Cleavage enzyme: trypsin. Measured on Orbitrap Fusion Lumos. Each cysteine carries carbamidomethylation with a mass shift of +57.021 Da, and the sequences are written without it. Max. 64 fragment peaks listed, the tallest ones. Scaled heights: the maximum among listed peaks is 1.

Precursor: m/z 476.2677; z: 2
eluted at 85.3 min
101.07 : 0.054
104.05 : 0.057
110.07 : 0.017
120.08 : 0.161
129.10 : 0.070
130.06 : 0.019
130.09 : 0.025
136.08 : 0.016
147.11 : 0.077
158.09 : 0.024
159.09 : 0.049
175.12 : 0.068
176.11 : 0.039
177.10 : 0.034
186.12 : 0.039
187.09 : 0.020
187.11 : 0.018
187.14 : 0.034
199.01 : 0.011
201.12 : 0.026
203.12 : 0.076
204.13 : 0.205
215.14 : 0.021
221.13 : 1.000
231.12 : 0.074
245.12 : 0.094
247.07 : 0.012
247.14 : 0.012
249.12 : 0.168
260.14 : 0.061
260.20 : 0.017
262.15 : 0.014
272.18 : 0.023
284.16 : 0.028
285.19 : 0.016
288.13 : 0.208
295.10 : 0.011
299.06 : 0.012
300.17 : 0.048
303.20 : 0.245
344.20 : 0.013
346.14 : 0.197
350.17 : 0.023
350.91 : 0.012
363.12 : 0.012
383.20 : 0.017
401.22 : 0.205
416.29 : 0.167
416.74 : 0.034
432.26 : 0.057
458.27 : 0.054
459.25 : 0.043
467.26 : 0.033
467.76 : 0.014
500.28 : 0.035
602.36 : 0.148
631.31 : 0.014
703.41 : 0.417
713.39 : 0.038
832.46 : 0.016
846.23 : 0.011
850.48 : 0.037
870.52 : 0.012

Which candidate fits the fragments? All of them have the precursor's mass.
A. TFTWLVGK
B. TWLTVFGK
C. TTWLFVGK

TFTWLVGK, labeled A. b and y ions matched: 9 for A, 5 for B and 4 for C.

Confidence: confident, 99%
Fragment matches: {"imm F": 120.08, "y1-H2O": 129.10, "y1-NH3": 130.09, "y1": 147.11, "imm W": 159.09, "y2-H2O": 186.12, "y2-NH3": 187.11, "y2": 204.13, "a2": 221.13, "b2-H2O": 231.12, "b2": 249.12, "internal TW-CO": 260.14, "internal WL-CO": 272.18, "y3-H2O": 285.19, "internal TW": 288.13, "internal WL": 300.17, "y3": 303.20, "b3": 350.17, "internal TWL": 401.22, "y4": 416.29, "y7-H2O++": 416.74, "precursor-H2O++": 467.26, "precursor-NH3++": 467.76, "internal TWLV": 500.28, "y5": 602.36, "y6": 703.41, "y7": 850.48}